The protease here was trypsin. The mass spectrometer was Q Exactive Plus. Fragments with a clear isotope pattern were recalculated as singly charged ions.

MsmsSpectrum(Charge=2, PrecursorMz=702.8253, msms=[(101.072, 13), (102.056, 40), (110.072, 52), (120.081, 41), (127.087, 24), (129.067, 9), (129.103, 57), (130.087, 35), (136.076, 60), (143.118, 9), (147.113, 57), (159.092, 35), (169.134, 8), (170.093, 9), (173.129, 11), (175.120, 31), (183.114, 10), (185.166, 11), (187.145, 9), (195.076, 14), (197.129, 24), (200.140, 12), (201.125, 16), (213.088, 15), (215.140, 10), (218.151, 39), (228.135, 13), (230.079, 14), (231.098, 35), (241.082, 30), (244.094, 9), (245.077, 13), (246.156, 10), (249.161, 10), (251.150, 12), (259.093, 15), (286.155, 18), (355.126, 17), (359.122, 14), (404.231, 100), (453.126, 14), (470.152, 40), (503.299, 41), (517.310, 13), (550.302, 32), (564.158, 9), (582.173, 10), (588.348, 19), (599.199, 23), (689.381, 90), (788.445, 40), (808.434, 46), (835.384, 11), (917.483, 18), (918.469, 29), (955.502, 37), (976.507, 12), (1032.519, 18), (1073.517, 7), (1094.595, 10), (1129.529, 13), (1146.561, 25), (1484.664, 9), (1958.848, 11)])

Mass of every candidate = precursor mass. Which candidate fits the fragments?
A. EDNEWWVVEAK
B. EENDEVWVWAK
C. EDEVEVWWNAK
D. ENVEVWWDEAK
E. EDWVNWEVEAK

The answer is EENDEVWVWAK, option B. Matches (b and y ions) = 5 for A, 10 for B, 3 for C, 3 for D and 3 for E.

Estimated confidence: 99%
Labelled peaks: 102.056: a1, 129.103: y1-H2O, 130.087: y1-NH3, 147.113: y1, 159.092: imm. W, 200.140: y2-H2O, 201.125: y2-NH3, 218.151: y2, 230.079: int(ND), 231.098: a2, 241.082: b2-H2O, 244.094: int(EN), 245.077: int(DE), 259.093: b2, 286.155: int(VW), 355.126: b3-H2O, 359.122: int(END), 404.231: y3, 470.152: b4-H2O, 503.299: y4, 599.199: b5-H2O, 689.381: y5, 788.445: y6, 917.483: y7, 1032.519: y8, 1129.529: y9-NH3, 1146.561: y9